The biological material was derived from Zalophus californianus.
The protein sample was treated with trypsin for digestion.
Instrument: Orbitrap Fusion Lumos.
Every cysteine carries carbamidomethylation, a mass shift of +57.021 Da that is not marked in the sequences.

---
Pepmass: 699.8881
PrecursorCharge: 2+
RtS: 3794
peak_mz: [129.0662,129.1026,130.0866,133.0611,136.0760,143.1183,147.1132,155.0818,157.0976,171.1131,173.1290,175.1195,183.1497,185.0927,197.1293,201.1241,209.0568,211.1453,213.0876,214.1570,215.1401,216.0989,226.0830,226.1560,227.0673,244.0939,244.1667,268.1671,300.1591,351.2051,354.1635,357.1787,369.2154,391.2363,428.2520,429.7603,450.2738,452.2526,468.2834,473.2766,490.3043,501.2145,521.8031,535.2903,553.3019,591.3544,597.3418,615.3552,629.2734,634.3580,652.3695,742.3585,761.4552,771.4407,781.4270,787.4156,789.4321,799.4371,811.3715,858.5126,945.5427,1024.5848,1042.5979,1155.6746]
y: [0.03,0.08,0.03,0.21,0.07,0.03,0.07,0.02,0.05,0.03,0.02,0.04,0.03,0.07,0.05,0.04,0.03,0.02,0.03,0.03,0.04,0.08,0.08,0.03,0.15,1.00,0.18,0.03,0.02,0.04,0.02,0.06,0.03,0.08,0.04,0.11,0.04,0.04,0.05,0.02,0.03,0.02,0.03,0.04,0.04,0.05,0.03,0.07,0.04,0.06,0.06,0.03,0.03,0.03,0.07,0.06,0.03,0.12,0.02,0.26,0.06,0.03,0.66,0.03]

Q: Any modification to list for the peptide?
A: No, none to report.

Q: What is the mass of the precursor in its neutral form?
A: 1397.762 Da, where the mass equals 2 times (m/z − 1.00728).

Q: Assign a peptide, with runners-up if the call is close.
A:
  DQIPSPGLTVFPK	99%

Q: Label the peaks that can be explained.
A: [(129.1026, "y1-H2O"), (130.0866, "y1-NH3"), (143.1183, "int GL-CO"), (147.1132, "y1"), (155.0818, "int PG"), (157.0976, "int PS-CO"), (171.1131, "int GL"), (173.1290, "int TV-CO"), (183.1497, "int IP-CO"), (185.0927, "int PS"), (197.1293, "int LT-H2O"), (201.1241, "int TV"), (211.1453, "int IP"), (215.1401, "int LT"), (216.0989, "a2"), (226.0830, "b2-H2O"), (226.1560, "y2-H2O"), (227.0673, "b2-NH3"), (244.0939, "b2"), (244.1667, "y2"), (268.1671, "int PGL"), (357.1787, "b3"), (369.2154, "int PGLT"), (391.2363, "y3"), (429.7603, "y8^2+"), (452.2526, "int PSPGL"), (468.2834, "int PGLTV"), (473.2766, "y9^2+"), (490.3043, "y4"), (521.8031, "y10^2+"), (553.3019, "int PSPGLT"), (591.3544, "y5"), (615.3552, "int PGLTVF"), (761.4552, "y7"), (858.5126, "y8"), (945.5427, "y9"), (1024.5848, "y10-H2O"), (1042.5979, "y10"), (1155.6746, "y11")]

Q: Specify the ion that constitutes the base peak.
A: m/z 244.0939 is identified as b2, representing the first 2 residues (DQ), charge 1+.

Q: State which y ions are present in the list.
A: y1, y2, y3, y4, y5, y7, y8, y9, y10 and y11.